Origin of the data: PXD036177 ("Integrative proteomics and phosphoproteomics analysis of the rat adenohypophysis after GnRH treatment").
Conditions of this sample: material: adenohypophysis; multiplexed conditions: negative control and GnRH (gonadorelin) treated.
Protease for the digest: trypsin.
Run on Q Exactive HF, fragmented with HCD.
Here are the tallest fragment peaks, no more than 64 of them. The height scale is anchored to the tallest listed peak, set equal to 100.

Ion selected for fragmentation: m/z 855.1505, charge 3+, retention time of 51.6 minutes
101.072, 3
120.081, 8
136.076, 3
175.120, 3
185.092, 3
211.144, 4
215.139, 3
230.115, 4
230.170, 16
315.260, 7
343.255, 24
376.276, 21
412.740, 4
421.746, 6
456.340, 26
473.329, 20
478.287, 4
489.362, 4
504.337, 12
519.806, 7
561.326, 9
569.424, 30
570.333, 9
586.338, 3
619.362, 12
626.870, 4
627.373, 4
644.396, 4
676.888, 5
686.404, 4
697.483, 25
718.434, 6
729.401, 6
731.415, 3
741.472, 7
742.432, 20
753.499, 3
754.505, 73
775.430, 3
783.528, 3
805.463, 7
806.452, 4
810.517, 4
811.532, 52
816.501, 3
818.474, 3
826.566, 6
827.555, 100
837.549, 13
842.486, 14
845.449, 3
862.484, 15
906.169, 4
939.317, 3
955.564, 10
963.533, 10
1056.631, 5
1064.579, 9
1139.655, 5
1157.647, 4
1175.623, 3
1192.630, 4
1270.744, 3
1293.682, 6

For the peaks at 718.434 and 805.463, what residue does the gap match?
The residue matching the gap of 87.029 is serine (S), residue mass 87.032.

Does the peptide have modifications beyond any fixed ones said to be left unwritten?
Yes, the peptide bears a TMT 6/10/11-plex tag on the N-terminus and a TMT 6/10/11-plex tag on K20.

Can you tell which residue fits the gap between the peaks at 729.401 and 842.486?
It works out to 113.085, which fits leucine or isoleucine (L/I) (residue mass 113.084).

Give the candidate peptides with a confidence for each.
(tmt)-VSPDTLLTTLTQTTGSVDQK(tmt)
Estimated confidence: confident

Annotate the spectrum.
376.276,y1
504.337,y2
619.362,y3
718.434,y4
805.463,y5
862.484,y6
963.533,y7
1064.579,y8
1192.630,y9
1293.682,y10
729.401,b5
842.486,b6
955.564,b7
1056.631,b8
1157.647,b9
1270.744,b10
845.449,y6-NH3
1175.623,y9-NH3
1139.655,b9-H2O
101.072,immonium Q
230.170,intact tag